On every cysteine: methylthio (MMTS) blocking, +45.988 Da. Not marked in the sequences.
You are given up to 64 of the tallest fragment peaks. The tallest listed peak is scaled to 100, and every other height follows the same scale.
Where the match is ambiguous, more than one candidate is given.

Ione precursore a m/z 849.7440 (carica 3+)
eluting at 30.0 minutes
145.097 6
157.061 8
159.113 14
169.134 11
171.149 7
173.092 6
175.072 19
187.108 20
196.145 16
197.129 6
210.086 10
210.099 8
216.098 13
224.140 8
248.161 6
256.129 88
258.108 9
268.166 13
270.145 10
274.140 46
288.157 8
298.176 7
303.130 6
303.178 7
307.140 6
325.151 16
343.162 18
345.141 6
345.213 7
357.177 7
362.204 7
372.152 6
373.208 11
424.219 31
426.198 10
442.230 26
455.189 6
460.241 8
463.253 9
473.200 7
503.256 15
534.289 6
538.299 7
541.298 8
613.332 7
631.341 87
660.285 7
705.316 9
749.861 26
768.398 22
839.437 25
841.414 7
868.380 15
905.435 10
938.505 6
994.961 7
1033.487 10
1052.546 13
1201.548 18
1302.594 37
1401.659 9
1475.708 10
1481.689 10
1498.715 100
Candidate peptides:
  SSVVSVTSSSQPVTCNVAHPATNTK - 99%
Mods: only the fixed ones
Cleavages seen: 18 of 24
Cleavage: one end was not made by the enzyme
Order not fixed by the main ion series: T7-Q11, T24-K25
Assignments: 157.06 = b2-H2O+; 159.11 = int. SV-CO; 169.13 = int. PV-CO; 173.09 = y3-NH3++; 175.07 = b2+; 187.11 = int. SV; 197.13 = int. PV; 216.10 = int. SQ; 248.16 = y2+; 256.13 = b3-H2O+; 270.15 = int. PAT; 274.14 = b3+; 288.16 = int. SVT; 298.18 = int. PVT; 303.13 = int. SSQ; 345.21 = a4+; 362.20 = y3+; 373.21 = b4+; 442.23 = b5-H2O+; 460.24 = b5+; 463.25 = y4+; 534.29 = y5+; 541.30 = b6-H2O+; 613.33 = y6-H2O+; 631.34 = y6+; 660.29 = int. PVTCNV; 749.86 = y14++; 768.40 = y7+; 839.44 = y8+; 938.51 = y9+; 994.96 = y19++; 1052.55 = y10+; 1201.55 = y11+; 1302.59 = y12+; 1401.66 = y13+; 1481.69 = y14-NH3+; 1498.72 = y14+

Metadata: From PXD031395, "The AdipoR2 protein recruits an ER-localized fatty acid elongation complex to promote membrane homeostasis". Organisms in this study: Caenorhabditis elegans and Homo sapiens. Anti-HA co-immunoprecipitation proteomics to find interaction partners of the membrane fluidity regulators AdipoR2 (HA-tagged, stably expressed in HEK293 cells, with or without palmitic acid) and its C. elegans homolog PAQR-2 (endogenously HA-tagged). Tagged samples were compared with untagged controls in two independent rounds per organism. Digestion: trypsin. Fragmented using HCD.